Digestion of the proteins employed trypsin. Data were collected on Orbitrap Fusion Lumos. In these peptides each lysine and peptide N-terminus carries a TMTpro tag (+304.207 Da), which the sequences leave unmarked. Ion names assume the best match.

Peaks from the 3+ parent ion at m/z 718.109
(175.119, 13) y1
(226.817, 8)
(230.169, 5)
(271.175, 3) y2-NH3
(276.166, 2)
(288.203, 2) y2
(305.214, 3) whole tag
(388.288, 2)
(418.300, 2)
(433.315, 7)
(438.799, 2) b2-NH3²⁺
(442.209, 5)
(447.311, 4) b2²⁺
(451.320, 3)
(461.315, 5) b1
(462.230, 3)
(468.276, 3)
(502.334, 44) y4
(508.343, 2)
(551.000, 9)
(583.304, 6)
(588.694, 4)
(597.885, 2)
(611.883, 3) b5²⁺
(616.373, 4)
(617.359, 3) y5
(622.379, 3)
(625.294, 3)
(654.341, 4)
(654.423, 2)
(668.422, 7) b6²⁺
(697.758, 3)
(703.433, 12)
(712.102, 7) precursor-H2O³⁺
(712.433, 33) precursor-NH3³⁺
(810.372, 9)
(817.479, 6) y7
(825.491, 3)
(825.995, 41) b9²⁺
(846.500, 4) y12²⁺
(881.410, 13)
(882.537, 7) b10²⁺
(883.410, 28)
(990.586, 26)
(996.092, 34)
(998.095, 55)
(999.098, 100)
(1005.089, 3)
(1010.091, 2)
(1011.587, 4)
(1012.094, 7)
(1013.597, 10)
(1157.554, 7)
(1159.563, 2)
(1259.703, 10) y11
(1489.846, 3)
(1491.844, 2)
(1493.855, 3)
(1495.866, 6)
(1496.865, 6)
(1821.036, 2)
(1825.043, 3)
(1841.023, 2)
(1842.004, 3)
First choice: RKPTMLVTDLTLR - confident, 99%
Modifications: only the fixed ones | Matched intensity: 32% | Bond coverage: 9 of 12